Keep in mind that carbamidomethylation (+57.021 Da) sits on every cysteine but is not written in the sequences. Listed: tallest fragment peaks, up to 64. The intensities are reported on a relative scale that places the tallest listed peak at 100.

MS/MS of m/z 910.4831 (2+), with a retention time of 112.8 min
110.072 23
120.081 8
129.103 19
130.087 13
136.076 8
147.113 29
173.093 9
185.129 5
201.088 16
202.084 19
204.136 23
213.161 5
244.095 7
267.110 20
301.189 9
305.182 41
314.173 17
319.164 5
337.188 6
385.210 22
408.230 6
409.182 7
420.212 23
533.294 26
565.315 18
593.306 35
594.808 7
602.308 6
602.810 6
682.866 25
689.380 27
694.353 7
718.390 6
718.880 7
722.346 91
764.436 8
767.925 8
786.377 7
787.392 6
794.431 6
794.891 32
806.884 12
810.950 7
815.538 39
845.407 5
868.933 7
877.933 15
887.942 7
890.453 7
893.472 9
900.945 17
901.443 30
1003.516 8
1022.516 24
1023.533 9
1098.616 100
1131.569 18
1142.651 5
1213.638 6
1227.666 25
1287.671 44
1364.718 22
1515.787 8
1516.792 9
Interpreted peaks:
y1	147.113
y2	204.136
y3	305.182
y4	420.212
y5	533.294
y7	689.380
y11	1098.616
y12	1227.666
y13	1364.718
y13 2+	682.866
y14 2+	718.390
b2	201.088
b3	314.173
b4	385.210
b6	593.306
b7	722.346
b9	890.453
b10	1003.516
b11	1131.569
b12 2+	594.808
b13	1287.671
b15	1515.787
y1-H2O	129.103
y1-NH3	130.087
a2	173.093
a6	565.315
a7	694.353
internal LA	185.129
internal VL	213.161
internal HE	267.110
internal AAHE	409.182
imm. H	110.072
b15 isotope	1516.792
Shortlist: {"AELAAHEPAIQGVLDTGK": "99%"}
From protein: Spectrin alpha chain, non-erythrocytic 1 (SPTAN1, Q13813)
Position in protein: 1811-1828
Species: Homo sapiens
Order taken from the database: A1-E2, P8-A9

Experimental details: Species of origin: Homo sapiens. Sample details: method: Q Exactive, LC-MS/MS. The fragmentation method was HCD.